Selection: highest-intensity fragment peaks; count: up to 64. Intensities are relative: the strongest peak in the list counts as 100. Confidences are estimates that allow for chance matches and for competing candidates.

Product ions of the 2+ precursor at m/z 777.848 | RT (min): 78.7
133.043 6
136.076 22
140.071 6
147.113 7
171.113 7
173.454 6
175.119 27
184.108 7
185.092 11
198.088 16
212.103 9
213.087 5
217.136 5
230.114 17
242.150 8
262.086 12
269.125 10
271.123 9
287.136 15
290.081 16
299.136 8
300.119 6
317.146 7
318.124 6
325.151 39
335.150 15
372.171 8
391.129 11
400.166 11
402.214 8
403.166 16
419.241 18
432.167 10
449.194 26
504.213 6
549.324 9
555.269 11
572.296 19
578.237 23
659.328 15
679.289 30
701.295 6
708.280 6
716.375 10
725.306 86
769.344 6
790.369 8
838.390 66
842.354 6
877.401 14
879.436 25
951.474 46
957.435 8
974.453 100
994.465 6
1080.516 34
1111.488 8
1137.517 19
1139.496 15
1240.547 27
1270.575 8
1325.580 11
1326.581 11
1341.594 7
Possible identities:
  QTGMYPSMSPGGWR: confident, 99%
Modified residues: none; Molecular formula: C67H99N19O20S2; Theoretical neutral mass: 1553.6755 Da; Matched intensity: 34%; Bonds covered: 9 of 13; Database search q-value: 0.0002; From protein: TIGR00370 family protein (HMPREF0397_1182, D5RD97); Location: 181-194; Stretches of unproven order: Q1-T2, P10-W13
Peaks accounted for: y9 at 974.453, y1 at 175.119, immonium Y at 136.076, y10 at 1137.517, y5 at 572.296, b2 at 230.114, PSMS internal at 403.166, y6 at 659.328, b3 at 287.136, y8 at 877.401, y12 M+1 at 1326.581, b4-18 at 400.166, y12 at 1325.580, y5-17 at 555.269, b3-18 at 269.125, b2-18 at 212.103, SPGG internal at 299.136, y7 at 790.369, y9-17 at 957.435, b2-17 at 213.087

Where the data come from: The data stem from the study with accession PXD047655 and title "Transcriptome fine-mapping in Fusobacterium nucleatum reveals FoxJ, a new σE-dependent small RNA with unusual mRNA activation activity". Sample source (organism): Fusobacterium nucleatum subsp. nucleatum ATCC 23726. Conditions of this sample: strain: ATCC 23726; material: cells; genome: NZ_CP028109.1. Proteolytic enzyme: trypsin. Measured on Orbitrap Fusion (HCD).